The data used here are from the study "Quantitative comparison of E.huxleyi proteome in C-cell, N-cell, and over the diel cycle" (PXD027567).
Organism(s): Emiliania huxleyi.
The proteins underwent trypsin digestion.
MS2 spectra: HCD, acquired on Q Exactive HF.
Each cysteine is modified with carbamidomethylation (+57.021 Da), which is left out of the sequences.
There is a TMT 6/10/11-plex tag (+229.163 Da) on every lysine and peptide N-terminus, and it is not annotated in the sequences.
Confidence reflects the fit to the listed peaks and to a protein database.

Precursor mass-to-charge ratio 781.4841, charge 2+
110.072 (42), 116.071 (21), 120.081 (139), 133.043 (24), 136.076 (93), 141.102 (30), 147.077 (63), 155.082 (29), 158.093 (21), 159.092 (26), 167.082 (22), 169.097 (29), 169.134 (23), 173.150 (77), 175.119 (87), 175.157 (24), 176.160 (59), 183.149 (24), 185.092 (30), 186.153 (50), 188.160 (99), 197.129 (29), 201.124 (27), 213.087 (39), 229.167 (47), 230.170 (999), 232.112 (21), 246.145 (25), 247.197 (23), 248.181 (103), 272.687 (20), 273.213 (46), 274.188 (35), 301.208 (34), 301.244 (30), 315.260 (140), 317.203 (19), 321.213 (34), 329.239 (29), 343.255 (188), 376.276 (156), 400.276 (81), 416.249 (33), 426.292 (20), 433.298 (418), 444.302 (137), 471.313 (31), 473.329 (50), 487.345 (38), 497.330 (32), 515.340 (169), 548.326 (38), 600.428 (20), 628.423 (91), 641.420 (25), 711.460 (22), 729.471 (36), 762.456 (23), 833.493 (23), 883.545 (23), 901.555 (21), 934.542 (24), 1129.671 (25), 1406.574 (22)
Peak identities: tag ion at 230.170, y2+ at 433.298, b1+ at 343.255, b3+ at 515.340, y1+ at 376.276, a1+ at 315.260, b2+ at 444.302, b4+ at 628.423, y3+ at 548.326, a3+ at 487.345, b5+ at 729.471, b3-H2O+ at 497.330, b9+ at 1129.671, y7+ at 934.542, y5+ at 762.456, b7-H2O+ at 883.545, y6+ at 833.493, b5-H2O+ at 711.460, b7+ at 901.555, b2-H2O+ at 426.292, a4+ at 600.428
Shortlist:
* LTALTATLDGK (confidence 99%)
Mods: only the fixed ones; Elemental formula: C64[13C]8H126N14[15N]2O21; Calculated mass: 1560.9493 Da; Measured neutral mass: 1560.954 Da; Residues the ladder does not order: none